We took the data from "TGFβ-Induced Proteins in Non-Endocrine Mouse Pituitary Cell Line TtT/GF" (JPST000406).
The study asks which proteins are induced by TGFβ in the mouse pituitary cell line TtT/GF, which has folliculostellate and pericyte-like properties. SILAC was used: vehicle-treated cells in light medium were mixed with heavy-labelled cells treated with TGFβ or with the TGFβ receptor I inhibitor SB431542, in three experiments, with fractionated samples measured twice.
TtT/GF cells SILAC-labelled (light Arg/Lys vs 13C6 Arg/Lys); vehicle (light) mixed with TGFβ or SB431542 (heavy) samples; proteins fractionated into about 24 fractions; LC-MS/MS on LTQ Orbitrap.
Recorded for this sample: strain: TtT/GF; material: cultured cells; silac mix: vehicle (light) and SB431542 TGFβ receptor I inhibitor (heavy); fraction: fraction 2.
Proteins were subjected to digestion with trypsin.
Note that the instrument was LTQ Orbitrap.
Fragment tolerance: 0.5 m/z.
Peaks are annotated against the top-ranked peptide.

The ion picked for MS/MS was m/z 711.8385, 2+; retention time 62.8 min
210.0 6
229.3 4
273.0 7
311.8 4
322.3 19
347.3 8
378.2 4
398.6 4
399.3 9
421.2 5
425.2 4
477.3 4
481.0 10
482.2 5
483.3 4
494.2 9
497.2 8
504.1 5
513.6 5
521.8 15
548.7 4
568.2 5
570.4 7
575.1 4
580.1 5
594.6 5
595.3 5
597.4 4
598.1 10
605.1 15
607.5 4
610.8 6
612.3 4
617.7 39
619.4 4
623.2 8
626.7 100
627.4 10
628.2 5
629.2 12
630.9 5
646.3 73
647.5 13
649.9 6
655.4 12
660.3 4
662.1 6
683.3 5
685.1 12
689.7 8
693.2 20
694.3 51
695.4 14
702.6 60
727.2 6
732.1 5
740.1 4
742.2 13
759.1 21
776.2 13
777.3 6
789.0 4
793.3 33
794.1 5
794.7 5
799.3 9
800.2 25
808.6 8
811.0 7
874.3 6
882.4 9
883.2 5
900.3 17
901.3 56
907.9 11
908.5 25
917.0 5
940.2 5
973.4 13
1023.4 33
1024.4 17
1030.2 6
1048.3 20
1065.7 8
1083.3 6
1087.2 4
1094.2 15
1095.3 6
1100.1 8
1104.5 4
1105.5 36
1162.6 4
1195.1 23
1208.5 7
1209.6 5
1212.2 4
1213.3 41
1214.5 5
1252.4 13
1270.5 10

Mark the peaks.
{"y2 +GK(+6)": 210.0, "y5 +DC(cam)I": 598.1, "y6 +S": 685.1, "y7 +D": 800.2, "y8 +T": 901.3, "y9 +F": 1048.3, "y10 +G": 1105.5, "y11++ +F": 626.7, "b6": 623.2, "b9 +DSD": 940.2, "b10 +C(cam)": 1100.1, "b11 +I": 1213.3, "b12 +G": 1270.5, "y5-H2O": 580.1, "y11-H2O++": 617.7, "b5-H2O": 504.1, "b6-H2O": 605.1, "a5": 494.2, "y11 or b12-H2O": 1252.4, "prec-H2O++": 702.6}

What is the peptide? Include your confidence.
GIFGFTDSDC(cam)IGK(+6)
Posterior probability: 99%
Also possible: nothing close

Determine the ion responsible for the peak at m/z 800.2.
At m/z 800.2 the ion is y7, which denotes the last 7 residues (DSDCIGK), charge 1+.

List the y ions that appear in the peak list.
y2, y5, y6, y7, y8, y9, y10 and y11.

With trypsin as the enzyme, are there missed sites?
Missed sites: 0.